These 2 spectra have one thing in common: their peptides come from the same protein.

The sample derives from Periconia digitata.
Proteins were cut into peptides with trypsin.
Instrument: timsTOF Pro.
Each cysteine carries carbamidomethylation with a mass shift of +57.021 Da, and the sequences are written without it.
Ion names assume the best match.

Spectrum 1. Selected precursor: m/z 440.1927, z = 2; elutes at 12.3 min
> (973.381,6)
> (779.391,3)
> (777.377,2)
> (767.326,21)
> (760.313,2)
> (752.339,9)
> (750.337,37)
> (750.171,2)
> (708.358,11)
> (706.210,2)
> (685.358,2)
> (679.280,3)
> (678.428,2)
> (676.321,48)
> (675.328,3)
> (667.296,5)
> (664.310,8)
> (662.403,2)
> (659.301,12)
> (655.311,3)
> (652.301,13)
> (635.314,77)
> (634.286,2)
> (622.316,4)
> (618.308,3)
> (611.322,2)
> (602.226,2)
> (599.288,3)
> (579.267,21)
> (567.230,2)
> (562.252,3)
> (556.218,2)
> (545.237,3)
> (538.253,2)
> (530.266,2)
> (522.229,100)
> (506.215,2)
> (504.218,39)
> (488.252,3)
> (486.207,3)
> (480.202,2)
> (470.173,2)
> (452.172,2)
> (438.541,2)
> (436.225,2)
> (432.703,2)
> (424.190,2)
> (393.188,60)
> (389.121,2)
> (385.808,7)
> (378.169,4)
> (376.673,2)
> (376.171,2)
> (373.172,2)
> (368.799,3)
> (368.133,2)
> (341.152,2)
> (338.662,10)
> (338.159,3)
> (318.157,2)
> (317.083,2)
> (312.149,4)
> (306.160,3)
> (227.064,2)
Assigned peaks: y2 +MR (306.160), y3 +S (393.188), y4 +E (522.229), y5 +I (635.314), y5++ (318.157), y6 +D (750.337), y4-H2O (504.218), b2-H2O (227.064), b5-H2O (556.218)
Proposed sequence: EDIESMR
Posterior probability: 99%

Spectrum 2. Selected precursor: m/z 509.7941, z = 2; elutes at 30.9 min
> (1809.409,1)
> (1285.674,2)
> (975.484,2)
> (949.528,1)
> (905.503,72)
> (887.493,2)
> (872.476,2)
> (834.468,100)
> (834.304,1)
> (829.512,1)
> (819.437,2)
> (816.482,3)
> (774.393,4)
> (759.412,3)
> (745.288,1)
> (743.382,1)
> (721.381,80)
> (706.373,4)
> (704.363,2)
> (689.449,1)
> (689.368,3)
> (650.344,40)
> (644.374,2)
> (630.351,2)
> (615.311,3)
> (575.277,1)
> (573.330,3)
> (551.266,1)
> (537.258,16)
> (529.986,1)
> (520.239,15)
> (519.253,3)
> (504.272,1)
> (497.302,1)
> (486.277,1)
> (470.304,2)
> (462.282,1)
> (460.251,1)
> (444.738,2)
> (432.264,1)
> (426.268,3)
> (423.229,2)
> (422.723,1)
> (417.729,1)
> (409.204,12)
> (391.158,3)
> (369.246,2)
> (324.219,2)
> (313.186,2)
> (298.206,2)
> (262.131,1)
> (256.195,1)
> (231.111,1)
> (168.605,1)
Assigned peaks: y3 +FDK (409.204), y4 +Q (537.258), y5 +I (650.344), y6 +A (721.381), y7 +L (834.468), y8 +A (905.503), b3 +IAL (298.206), b4 +A (369.246), b8 (872.476), y4-H2O (519.253), y4-NH3 (520.239), y6-NH3 (704.363), y8-H2O (887.493), y8-NH3++ (444.738), int. AIQ (313.186), int. QFD (391.158), int. LAIQ (426.268), int. AIQF (460.251)
Proposed sequence: IALAIQFDK
Posterior probability: 99%

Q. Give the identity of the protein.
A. Uncharacterized protein (PDIGIT_LOCUS2303, A0A9W4XEZ2).